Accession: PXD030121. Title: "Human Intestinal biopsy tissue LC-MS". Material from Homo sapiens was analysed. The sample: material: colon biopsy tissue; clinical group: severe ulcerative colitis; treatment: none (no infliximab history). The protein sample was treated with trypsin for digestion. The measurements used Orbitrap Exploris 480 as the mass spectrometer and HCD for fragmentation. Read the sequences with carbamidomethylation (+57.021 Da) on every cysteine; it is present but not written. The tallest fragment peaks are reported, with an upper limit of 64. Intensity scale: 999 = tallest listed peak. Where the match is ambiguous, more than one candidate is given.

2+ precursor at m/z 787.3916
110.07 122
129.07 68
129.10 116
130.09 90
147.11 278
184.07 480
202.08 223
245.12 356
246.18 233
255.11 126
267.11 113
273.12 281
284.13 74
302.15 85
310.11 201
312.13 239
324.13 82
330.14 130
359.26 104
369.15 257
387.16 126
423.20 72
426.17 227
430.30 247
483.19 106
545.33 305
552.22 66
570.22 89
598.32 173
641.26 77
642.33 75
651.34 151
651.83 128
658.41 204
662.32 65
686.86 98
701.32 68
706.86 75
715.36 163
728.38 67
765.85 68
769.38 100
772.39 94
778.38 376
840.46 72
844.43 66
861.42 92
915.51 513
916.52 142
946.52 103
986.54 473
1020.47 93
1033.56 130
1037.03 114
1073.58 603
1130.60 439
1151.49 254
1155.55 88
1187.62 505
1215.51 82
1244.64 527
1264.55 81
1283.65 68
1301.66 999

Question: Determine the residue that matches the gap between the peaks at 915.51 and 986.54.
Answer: Observed 71.03, residue mass 71.04, matched to alanine (A).

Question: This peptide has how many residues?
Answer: Length: 18 residues.

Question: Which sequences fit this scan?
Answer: GSGAGGGGSAEQLDALVK
Confidence: very strong

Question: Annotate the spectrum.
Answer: 129.07 internal GA | 129.10 y1-H2O | 130.09 y1-NH3 | 147.11 y1 | 184.07 b3-H2O | 202.08 b3 | 245.12 a4 | 246.18 y2 | 255.11 b4-H2O | 273.12 b4 | 302.15 a5 | 312.13 b5-H2O | 330.14 b5 | 359.26 y3 | 369.15 b6-H2O | 387.16 b6 | 426.17 b7-H2O | 430.30 y4 | 483.19 b8-H2O | 545.33 y5 | 570.22 b9-H2O | 641.26 b10-H2O | 642.33 y14-H2O²⁺ | 651.34 y14²⁺ | 658.41 y6 | 686.86 y15²⁺ | 706.86 y16-NH3²⁺ | 715.36 y16²⁺ | 778.38 precursor-H2O²⁺ | 915.51 y8 | 986.54 y9 | 1073.58 y10 | 1130.60 y11 | 1187.62 y12 | 1215.51 b15 | 1244.64 y13 | 1283.65 y14-H2O | 1301.66 y14

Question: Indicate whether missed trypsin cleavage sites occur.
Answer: Zero missed sites.

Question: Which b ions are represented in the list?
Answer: b3, b4, b5, b6 and b15.